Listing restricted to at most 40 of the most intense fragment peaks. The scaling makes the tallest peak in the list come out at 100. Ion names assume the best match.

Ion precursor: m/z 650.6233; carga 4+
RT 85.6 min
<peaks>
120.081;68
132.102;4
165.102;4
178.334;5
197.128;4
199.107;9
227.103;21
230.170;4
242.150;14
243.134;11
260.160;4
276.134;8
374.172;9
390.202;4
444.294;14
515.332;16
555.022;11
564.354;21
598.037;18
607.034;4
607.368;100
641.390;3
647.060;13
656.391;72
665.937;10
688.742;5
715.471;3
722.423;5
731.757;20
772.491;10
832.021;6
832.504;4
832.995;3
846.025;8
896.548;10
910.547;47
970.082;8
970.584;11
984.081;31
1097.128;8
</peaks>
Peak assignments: 132.102 -> y1 +L, 260.160 -> y2 +Q, 665.937 -> b6++, 444.294 -> b6+++, 715.471 -> b7++ +V, 772.491 -> b8++ +N, 515.332 -> b8+++, 846.025 -> b9++ +F, 564.354 -> b9+++, 910.547 -> b10++ +E, 607.368 -> b10+++, 984.081 -> b11++ +F, 656.391 -> b11+++, 688.742 -> b12+++ +P, 1097.128 -> b13++ +E, 731.757 -> b13+++, 242.150 -> y2-H2O, 243.134 -> y2-NH3, 390.202 -> y3-NH3, 199.107 -> int(PE-CO), 227.103 -> int(PE), 276.134 -> int(FQ), 374.172 -> int(EFP), 120.081 -> immonium F, 230.170 -> cleaved tag
Best hit: (tmt)-K(tmt)LTGK(tmt)DVNFEFPEFQL
Est. probability: 99%
Also possible: n/a
Modifications: a TMT 6/10/11-plex tag on the N-terminus, a TMT 6/10/11-plex tag on K1 and a TMT 6/10/11-plex tag on K5
Molecular formula: C114[13C]12H194N23[15N]3O32
Theoretical neutral mass: 2598.4666 Da
Explained intensity: 82%
Species: Homo sapiens
Order not fixed by the main ion series: K1-D6

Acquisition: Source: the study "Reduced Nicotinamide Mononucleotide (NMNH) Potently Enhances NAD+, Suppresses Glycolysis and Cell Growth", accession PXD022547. The sample was taken from Homo sapiens. Experimental condition: material: cultured cells. The digestion used trypsin. Which instrument and fragmentation? Orbitrap Fusion Lumos and HCD.